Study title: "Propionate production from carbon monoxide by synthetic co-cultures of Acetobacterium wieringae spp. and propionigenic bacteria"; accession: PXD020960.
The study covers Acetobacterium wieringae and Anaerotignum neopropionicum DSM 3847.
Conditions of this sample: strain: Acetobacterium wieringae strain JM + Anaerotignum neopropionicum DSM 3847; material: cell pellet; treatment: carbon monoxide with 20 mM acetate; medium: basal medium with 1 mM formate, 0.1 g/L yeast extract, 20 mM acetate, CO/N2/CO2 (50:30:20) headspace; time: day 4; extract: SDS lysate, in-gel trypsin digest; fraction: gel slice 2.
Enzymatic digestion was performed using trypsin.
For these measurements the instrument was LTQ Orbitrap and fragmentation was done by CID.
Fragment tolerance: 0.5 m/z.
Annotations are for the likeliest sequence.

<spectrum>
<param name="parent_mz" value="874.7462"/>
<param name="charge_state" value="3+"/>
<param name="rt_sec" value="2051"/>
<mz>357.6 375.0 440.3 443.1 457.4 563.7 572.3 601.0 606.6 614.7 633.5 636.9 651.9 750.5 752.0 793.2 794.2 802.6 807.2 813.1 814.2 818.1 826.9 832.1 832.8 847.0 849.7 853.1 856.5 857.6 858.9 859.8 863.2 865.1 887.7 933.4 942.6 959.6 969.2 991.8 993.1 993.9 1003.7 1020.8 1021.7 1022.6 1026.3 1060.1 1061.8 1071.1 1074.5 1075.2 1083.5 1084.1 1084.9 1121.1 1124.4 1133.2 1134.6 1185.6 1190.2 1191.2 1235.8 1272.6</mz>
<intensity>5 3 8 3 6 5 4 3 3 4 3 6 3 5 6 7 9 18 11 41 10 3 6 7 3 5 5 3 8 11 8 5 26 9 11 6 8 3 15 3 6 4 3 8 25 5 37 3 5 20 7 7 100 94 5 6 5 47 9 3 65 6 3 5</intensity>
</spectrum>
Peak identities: y_8 at 933.4; y_10 +DH at 1185.6; y_11 +S at 1272.6; y_13++ +DD at 752.0; y_14++ +T at 802.6; y_15++ +L at 858.9; y_16++ +G at 887.7; y_17++ +Y at 969.2; y_18++ +N at 1026.3; y_19++ +D at 1083.5; y_20++ +V at 1133.2; y_21++ +N at 1190.2; b_5 at 457.4; b_6 +D at 572.3; y_21+++ or y_14-NH3++ at 794.2
Shortlist:
1. SGVNVDNYGLTDDSDHWSLEVTAK, fairly high
PTMs: none | Chemical formula: C112H168N30O43 | Precursor mass error: +10.9 ppm | Intensity explained: 43% | Cleavages seen: 12 of 23 | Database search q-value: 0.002 | Source protein: Copper amine oxidase-like N-terminal domain-containing protein (CLNEO_01590, A0A136WHZ4) | Taxon: Anaerotignum neopropionicum | Termini: one end was not made by the enzyme